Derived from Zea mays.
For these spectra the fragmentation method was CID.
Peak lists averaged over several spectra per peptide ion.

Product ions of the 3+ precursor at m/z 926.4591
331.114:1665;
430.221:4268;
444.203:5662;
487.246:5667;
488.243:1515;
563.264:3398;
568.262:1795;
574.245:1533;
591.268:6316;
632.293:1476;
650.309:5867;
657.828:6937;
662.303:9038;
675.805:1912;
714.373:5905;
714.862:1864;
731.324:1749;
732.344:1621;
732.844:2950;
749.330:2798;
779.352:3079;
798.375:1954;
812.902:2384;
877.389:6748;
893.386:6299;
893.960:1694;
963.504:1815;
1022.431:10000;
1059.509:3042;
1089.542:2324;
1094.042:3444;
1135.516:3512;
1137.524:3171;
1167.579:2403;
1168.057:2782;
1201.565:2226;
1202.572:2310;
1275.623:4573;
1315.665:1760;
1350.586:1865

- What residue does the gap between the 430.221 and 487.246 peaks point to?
  Subtraction gives 57.025, which matches the residue mass of glycine (G) (57.021).

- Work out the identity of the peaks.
  331.114 is b3 | 430.221 is y4 | 444.203 is b4 | 487.246 is y5 | 488.243 is y5+i | 568.262 is y10^2 | 574.245 is b5-17 | 591.268 is b5 | 632.293 is y11^2 | 650.309 is y6 | 662.303 is b6 | 675.805 is y12^2 | 731.324 is b7-18 | 732.344 is y13^2 | 749.330 is b7 | 779.352 is y7 | 877.389 is b8 | 893.386 is y8 | 893.960 is y16^2 | 1022.431 is y9 | 1094.042 is y21^2 | 1135.516 is y10 | 1167.579 is y22^2 | 1201.565 is b12 | 1202.572 is b12+i | 1350.586 is y12

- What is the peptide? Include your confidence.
  SENLFASQGGPIILSQIENEYGPEGK 0.99

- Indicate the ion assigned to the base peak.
  The signal at m/z 1022.431 is annotated y9: the last 9 residues (ENEYGPEGK), charge 1+.

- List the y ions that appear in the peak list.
  y4, y5, y6, y7, y8, y9, y10, y11, y12, y13, y16, y21 and y22.

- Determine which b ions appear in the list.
  b3, b4, b5, b6, b7, b8 and b12.